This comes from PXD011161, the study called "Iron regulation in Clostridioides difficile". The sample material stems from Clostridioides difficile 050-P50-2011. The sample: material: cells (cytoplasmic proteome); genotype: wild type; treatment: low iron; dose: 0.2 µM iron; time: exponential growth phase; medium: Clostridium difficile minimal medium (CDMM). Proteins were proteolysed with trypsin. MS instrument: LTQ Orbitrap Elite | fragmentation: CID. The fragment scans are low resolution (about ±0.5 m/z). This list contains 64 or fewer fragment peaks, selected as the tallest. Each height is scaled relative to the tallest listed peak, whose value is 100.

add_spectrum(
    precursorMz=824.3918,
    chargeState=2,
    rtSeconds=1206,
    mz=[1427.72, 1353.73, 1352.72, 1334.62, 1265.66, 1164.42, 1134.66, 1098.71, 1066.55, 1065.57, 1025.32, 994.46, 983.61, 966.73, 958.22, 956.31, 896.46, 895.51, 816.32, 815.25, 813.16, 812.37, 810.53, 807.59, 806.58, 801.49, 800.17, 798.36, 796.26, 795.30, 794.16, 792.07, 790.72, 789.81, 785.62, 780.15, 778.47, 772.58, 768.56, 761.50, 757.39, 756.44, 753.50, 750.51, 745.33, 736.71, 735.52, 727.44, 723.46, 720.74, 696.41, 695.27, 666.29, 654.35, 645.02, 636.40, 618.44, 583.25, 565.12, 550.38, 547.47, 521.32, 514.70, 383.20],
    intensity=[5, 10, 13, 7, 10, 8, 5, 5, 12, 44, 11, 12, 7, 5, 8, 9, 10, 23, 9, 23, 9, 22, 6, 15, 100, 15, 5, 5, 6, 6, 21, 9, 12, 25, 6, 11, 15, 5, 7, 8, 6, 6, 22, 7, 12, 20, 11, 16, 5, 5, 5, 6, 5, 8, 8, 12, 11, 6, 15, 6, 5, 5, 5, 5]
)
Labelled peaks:
- 383.20: b4
- 550.38: y6
- 583.25: b6
- 636.40: b7-H2O
- 654.35: b7
- 735.52: b8-H2O
- 745.33: y15(2+)
- 753.50: b8
- 794.16: y8
- 795.30: y8 isotope
- 815.25: precursor-H2O(2+)
- 895.51: y9
- 896.46: y9 isotope
- 983.61: b10
- 994.46: y10
- 1065.57: y11
- 1066.55: y11 isotope
- 1098.71: b11
- 1164.42: y12
- 1265.66: y13
- 1334.62: y14-H2O
- 1352.72: y14
- 1353.73: y14 isotope
Best match: TGHSTVAVTEDGTSTGK, probability 0.99
Modified residues: none
Chemical formula: C66H110N20O29
Theoretical neutral mass: 1646.7748 Da
Mass error: -3.5 ppm
Bond coverage: 10 of 16
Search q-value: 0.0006